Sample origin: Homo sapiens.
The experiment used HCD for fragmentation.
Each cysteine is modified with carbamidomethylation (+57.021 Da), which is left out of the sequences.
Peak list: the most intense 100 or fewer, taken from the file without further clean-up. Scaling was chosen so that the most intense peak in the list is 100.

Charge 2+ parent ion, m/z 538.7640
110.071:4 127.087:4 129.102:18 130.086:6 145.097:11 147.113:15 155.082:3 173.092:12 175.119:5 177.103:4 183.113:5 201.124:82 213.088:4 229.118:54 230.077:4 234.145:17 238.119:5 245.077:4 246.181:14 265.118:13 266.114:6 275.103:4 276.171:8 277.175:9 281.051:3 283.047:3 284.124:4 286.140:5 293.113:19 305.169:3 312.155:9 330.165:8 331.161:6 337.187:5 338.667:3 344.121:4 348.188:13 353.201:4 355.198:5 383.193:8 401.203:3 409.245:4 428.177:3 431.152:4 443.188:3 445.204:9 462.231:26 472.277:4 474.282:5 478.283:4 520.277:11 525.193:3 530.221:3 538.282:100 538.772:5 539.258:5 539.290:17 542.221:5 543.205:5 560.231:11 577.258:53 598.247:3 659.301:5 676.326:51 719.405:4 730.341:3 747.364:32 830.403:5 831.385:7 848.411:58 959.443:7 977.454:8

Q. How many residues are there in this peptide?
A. Residue count: 10.

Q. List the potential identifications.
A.
#1 VETAVDNNSK	99%

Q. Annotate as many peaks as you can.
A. y1-H2O 129.102; y1-NH3 130.086; int(TA-CO) 145.097; y1 147.113; int(TA-H2O) 155.082; int(TA) 173.092; a2 201.124; b2 229.118; int(DN) 230.077; y2 234.145; int(AVD) 286.140; b3-H2O 312.155; b3 330.165; y3-NH3 331.161; y6²⁺ 338.667; int(DNN) 344.121; y3 348.188; b4-H2O 383.193; b4 401.203; int(DNNS) 431.152; int(VDNN) 443.188; y4-NH3 445.204; y4 462.231; y5-NH3 560.231; y5 577.258; y6-NH3 659.301; y6 676.326; y7-NH3 730.341; y7 747.364; y8-H2O 830.403; y8-NH3 831.385; y8 848.411; y9-H2O 959.443; y9 977.454

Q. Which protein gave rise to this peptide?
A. Anamorsin (CIAPIN1, Q6FI81), residues 99 to 108.

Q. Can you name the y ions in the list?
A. y1, y2, y3, y4, y5, y6, y7, y8 and y9.